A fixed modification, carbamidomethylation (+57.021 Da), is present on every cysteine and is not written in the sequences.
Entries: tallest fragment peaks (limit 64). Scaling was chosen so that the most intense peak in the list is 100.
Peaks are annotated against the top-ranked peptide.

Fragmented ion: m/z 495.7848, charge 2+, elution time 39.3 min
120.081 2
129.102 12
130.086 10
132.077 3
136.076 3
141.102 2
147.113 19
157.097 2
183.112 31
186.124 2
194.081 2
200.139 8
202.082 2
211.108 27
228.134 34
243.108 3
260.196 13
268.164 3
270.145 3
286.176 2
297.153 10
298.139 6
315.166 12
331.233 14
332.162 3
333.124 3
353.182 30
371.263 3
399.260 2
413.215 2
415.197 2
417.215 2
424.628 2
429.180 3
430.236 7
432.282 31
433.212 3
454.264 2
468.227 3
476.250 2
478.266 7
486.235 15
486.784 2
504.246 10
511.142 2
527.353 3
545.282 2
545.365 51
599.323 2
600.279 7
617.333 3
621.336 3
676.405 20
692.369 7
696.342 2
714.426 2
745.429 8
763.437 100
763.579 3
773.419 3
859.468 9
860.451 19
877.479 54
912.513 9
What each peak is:
147.11	y1 +K
260.20	y2 +I
331.23	y3 +A
432.28	y4 +T
545.37	y5 +L
676.41	y6 +M
763.44	y7 +S
877.48	y8 +N
228.13	b2 +LN
315.17	b3 +S
129.10	y1-18
130.09	y1-17
527.35	y5-18
745.43	y7-18
859.47	y8-18
860.45	y8-17
430.24	y8-18(2+)
211.11	b2-17
297.15	b3-18
298.14	b3-17
429.18	b4-17
200.14	a2
486.78	parent-18(2+)
202.08	int NS
268.16	int LTA-18
286.18	int LTA
332.16	int SML
333.12	int NSM
399.26	int LTAI
417.22	int MLTA
433.21	int SMLT
Proposed peptide: LNSMLTAIK (0.99)
Elemental formula: C43H79N11O13S
Precursor error: -2.9 ppm
Intensity explained: 73%
Bond coverage: 8 of 8
From protein: Fructose-1,6-bisphosphatase isozyme 2 (FBP2, O00757)
Residues: 35-43
Taxon: Homo sapiens
Neutral mass: 989.555 Da
Stretches of unproven order: none

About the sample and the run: In terms of species, the sample is from Homo sapiens. Fragmentation mode: HCD.